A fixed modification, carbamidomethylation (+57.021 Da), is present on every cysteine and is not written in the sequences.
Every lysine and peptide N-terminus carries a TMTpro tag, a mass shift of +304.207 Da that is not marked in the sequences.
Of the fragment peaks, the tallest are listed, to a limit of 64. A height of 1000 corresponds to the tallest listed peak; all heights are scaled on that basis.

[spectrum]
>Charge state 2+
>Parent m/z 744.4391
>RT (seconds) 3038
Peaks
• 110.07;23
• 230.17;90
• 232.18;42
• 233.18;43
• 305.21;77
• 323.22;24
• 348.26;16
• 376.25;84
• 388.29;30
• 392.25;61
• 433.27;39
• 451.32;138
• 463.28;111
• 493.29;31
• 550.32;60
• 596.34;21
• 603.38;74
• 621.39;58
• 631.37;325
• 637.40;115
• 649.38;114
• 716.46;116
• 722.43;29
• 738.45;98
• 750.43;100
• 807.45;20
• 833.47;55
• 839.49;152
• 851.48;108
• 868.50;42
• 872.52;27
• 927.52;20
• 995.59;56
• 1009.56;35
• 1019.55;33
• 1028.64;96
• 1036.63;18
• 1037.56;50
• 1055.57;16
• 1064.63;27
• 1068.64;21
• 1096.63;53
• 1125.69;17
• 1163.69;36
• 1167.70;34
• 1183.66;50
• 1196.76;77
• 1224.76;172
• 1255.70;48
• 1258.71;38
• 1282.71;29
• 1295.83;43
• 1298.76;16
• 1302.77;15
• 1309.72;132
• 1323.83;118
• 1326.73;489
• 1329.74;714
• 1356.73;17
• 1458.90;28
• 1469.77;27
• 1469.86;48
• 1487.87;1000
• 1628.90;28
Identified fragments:
1487.87 prec
631.37 b4-H2O
839.49 y4
451.32 y1
637.40 y2
649.38 b4
851.48 b6
750.43 b5
738.45 y3
305.21 whole tag
392.25 b1
550.32 b3
621.39 a4
995.59 y6
833.47 b6-H2O
1096.63 y7
1037.56 b7
1009.56 a7
1019.55 b7-H2O
493.29 b2
Candidates:
  STGVTTWK - 0.99
Modifications: only the fixed ones; Chemical formula: C55[13C]14H112N12[15N]4O19; Bond coverage: 7 of 7; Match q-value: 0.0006; Order not shown by the fragments: none

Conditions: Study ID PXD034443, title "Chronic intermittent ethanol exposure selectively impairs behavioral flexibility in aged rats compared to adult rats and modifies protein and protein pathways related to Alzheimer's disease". The specimen is from Rattus norvegicus. The proteins were cleaved with trypsin. Tandem mass spectra were obtained on Q Exactive HF.